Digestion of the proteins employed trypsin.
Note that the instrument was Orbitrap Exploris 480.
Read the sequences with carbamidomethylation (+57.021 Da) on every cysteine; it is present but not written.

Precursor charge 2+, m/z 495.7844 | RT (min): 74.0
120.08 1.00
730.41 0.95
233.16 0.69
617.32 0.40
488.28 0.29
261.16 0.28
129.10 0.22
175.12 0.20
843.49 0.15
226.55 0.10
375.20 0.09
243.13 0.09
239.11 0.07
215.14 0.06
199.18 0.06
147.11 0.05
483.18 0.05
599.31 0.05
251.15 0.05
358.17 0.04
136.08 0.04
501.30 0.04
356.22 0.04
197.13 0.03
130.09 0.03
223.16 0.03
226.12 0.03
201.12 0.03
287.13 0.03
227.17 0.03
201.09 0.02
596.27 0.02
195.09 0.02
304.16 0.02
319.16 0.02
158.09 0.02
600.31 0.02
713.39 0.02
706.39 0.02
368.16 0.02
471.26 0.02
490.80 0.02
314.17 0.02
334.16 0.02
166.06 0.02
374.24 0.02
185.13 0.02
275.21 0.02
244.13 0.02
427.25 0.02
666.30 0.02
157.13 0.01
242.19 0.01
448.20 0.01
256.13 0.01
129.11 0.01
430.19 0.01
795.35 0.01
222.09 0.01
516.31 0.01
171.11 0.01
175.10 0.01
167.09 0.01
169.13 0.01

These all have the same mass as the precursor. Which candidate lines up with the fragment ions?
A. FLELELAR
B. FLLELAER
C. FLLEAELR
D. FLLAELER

The answer is FLLELAER, option B.

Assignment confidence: 0.99
Matched peaks: 120.08 = F immonium, 129.11 = R immonium, 157.13 = internal LA-CO, 158.09 = y1-NH3, 175.12 = y1, 185.13 = internal LA, 199.18 = internal LL-CO, 201.09 = internal AE, 215.14 = internal LE-CO, 227.17 = internal LL, 233.16 = a2, 243.13 = internal LE, 261.16 = b2, 287.13 = y2-NH3, 304.16 = y2, 314.17 = internal ELA, 356.22 = internal LLE, 358.17 = y3-NH3, 374.24 = b3, 375.20 = y3, 427.25 = internal LELA, 471.26 = y4-NH3, 488.28 = y4, 599.31 = y5-H2O, 617.32 = y5, 713.39 = y6-NH3, 730.41 = y6, 843.49 = y7